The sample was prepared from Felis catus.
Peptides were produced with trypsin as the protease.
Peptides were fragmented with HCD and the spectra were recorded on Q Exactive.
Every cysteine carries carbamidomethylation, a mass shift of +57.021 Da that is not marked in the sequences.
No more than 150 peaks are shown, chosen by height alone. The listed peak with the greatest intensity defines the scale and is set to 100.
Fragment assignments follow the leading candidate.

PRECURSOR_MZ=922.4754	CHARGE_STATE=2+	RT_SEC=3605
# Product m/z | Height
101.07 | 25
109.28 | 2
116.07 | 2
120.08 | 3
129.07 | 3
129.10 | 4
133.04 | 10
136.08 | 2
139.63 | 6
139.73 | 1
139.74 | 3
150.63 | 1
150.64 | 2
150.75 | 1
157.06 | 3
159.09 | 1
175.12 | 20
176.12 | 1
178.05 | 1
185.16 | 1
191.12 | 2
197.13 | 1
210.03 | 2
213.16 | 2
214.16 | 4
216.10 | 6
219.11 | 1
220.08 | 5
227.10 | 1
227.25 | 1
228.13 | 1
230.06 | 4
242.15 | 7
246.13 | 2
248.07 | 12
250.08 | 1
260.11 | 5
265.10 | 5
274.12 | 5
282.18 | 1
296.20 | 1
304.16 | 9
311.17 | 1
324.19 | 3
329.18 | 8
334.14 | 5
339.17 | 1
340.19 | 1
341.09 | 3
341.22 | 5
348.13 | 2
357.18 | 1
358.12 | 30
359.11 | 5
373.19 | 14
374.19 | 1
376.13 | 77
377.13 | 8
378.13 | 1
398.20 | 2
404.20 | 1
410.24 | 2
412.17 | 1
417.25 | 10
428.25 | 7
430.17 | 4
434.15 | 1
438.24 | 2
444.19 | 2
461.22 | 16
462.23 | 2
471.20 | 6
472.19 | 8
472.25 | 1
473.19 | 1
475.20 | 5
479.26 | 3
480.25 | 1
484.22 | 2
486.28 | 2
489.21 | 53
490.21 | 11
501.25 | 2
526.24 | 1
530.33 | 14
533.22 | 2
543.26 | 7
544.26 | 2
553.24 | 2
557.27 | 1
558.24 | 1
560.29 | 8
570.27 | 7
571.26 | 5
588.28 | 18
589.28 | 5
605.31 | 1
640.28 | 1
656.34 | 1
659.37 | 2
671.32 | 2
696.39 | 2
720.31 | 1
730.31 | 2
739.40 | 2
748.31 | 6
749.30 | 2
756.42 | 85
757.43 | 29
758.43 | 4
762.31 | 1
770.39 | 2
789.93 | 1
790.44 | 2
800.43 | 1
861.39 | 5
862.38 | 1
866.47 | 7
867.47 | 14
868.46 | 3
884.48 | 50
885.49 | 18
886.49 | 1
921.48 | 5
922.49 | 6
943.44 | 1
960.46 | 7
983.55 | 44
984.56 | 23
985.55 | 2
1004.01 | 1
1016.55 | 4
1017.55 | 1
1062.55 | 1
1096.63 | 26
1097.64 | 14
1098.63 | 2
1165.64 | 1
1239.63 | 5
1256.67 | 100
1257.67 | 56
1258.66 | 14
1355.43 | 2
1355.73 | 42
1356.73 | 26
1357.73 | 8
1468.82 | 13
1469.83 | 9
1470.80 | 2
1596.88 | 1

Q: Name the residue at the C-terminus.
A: Arginine, i.e. R.

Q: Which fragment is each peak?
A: 175.12 y1, 304.16 y2, 417.25 y3, 530.33 y4, 659.37 y5, 756.42 y6, 884.48 y7, 983.55 y8, 1096.63 y9, 1256.67 y10, 1355.73 y11, 1468.82 y12, 1596.88 y13, 248.07 b2, 376.13 b3, 489.21 b4, 588.28 b5, 748.31 b6, 960.46 b8, 739.40 y6-NH3, 866.47 y7-H2O, 789.93 y13-H2O(2+), 230.06 b2-H2O, 358.12 b3-H2O, 359.11 b3-NH3, 471.20 b4-H2O, 472.19 b4-NH3, 570.27 b5-H2O, 571.26 b5-NH3, 730.31 b6-H2O, 943.44 b8-NH3, 133.04 a1, 220.08 a2, 461.22 a4, 560.29 a5, 185.16 int(LV-CO), 213.16 int(LV), 214.16 int(QL-CO), 216.10 int(SQ), 227.10 int(PE), 228.13 int(VQ), 242.15 int(QL), 246.13 int(CL-CO), 260.11 int(VC), 274.12 int(CL), 311.17 int(SQL-H2O), 329.18 int(SQL), 340.19 int(PEL), 341.22 int(QLV), 373.19 int(LVC), 428.25 int(SQLV), 486.28 int(LVCL), 501.25 int(QLVC), 101.07 imm Q, 176.12 y1 isotope, 374.19 int(LVC) isotope, 377.13 b3 isotope, 378.13 b3 2nd isotope, 473.19 b4-NH3 isotope, 490.21 b4 isotope, 589.28 b5 isotope, 757.43 y6 isotope, 758.43 y6 2nd isotope, 790.44 y13-H2O(2+) isotope, 885.49 y7 isotope, 886.49 y7 2nd isotope, 984.56 y8 isotope, 1097.64 y9 isotope, 1257.67 y10 isotope, 1258.66 y10 2nd isotope, 1356.73 y11 isotope, 1357.73 y11 2nd isotope, 1469.83 y12 isotope

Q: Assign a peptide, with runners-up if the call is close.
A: CSQLVCLVQPELIER
Confidence in the match: 99%

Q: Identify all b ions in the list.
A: b2, b3, b4, b5, b6 and b8.

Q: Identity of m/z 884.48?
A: At m/z 884.48: y7, corresponding to the last 7 residues (QPELIER), charge 1+.

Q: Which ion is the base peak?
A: m/z 1256.67 is due to y10, that is, the last 10 residues (CLVQPELIER), charge 1+.

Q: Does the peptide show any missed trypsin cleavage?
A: Zero missed sites.